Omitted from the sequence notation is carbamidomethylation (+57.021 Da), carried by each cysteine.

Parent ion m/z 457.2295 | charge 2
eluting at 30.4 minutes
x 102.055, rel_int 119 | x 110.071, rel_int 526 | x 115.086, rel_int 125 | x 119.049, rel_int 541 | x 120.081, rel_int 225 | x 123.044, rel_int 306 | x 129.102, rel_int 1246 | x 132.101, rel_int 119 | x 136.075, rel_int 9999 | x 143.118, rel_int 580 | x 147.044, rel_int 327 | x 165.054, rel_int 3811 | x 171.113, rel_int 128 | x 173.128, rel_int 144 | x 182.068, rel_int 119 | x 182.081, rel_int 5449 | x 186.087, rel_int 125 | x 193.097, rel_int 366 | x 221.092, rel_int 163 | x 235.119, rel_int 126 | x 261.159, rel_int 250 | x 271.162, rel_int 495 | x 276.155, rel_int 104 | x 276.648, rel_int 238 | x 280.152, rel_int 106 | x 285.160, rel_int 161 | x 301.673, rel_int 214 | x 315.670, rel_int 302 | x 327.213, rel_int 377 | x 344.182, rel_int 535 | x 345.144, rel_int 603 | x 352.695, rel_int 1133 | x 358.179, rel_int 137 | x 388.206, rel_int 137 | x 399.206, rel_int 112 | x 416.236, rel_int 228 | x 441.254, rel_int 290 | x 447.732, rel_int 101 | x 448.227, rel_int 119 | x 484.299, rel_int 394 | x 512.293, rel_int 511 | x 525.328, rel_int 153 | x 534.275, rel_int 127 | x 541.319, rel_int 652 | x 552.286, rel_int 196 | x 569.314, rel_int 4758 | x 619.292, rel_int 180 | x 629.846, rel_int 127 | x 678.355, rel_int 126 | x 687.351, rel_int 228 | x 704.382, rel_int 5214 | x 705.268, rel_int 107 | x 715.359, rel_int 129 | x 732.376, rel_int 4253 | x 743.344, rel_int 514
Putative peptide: GIRNAGYY
Probability correct: 99%
Modifications: none
Chemical formula: C41H60N12O12
Share of listed intensity explained: 74%
Protein match: Pyruvate dehydrogenase phosphatase regulatory subunit, mitochondrial (PDPR, Q8NCN5)
Protein's organism: Homo sapiens
Observed mass: 912.444 Da
Fragment annotation: immonium Y at 136.075, a(2) at 143.118, b(2) at 171.113, y(1) at 182.081, internal NA at 186.087, internal GY-CO at 193.097, internal GY at 221.092, b(6)-H2O++ at 276.155, b(6)-NH3++ at 276.648, b(6)++ at 285.160, b(3) at 327.213, y(2) at 345.144, b(7)-NH3++ at 358.179, internal RNAG at 399.206, b(4) at 441.254, prec-H2O++ at 448.227, a(5) at 484.299, b(5) at 512.293, a(6) at 541.319, b(6)-NH3 at 552.286, b(6) at 569.314, a(7) at 704.382, b(7) at 732.376, y(6) at 743.344

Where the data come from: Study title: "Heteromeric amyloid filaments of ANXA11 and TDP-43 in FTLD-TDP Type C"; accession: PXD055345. The specimen is from Homo sapiens. Sample conditions: material: prefrontal cortex, sarkosyl-insoluble filament extract; clinical group: FTLD-TDP type C; extract: sarkosyl-insoluble, chymotrypsin digest; fraction: 3. Peptides were produced with chymotrypsin as the protease. Acquisition: HCD on Q Exactive Plus.